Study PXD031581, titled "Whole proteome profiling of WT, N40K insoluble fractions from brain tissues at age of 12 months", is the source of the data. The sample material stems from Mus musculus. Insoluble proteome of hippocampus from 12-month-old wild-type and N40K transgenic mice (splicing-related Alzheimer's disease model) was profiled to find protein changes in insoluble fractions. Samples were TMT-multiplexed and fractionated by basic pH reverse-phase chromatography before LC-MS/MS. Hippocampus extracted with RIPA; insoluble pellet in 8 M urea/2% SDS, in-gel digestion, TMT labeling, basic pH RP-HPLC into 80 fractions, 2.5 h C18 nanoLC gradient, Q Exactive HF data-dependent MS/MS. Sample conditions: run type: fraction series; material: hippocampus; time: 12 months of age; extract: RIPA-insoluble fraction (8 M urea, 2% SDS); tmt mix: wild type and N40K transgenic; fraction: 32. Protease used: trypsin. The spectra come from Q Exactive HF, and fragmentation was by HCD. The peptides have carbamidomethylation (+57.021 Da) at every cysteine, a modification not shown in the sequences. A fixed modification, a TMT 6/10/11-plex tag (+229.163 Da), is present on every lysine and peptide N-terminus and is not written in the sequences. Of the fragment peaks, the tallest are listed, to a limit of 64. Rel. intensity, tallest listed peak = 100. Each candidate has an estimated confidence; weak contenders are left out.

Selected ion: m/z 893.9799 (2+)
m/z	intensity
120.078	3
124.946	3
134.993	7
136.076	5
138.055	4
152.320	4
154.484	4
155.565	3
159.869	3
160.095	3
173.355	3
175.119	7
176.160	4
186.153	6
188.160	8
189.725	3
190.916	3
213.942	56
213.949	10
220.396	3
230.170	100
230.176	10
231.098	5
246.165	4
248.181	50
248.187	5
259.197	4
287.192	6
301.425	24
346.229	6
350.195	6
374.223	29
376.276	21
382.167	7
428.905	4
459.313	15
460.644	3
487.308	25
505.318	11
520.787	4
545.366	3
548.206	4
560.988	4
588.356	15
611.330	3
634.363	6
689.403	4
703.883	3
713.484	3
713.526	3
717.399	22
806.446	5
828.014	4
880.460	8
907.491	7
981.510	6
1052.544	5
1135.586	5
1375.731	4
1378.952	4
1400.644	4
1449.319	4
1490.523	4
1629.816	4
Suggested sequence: GSITEYTATEEK, 99%
Elemental formula: C72[13C]8H129N15[15N]2O28
Monoisotopic mass: 1785.9402 Da
Protein: BCL2/adenovirus E1B 19 kDa protein-interacting protein 2 (Bnip2, O54940)
Location: 113-124
Protein's organism: Mus musculus
Order not shown by the fragments: none
Ions assigned:
- 376.276: y1
- 505.318: y2
- 634.363: y3
- 806.446: y5
- 907.491: y6
- 287.192: b1
- 374.223: b2
- 487.308: b3
- 588.356: b4
- 717.399: b5
- 880.460: b6
- 981.510: b7
- 1052.544: b8
- 1135.586: b9-H2O
- 259.197: a1
- 346.229: a2
- 459.313: a3
- 689.403: a5
- 136.076: imm Y
- 230.170: whole tag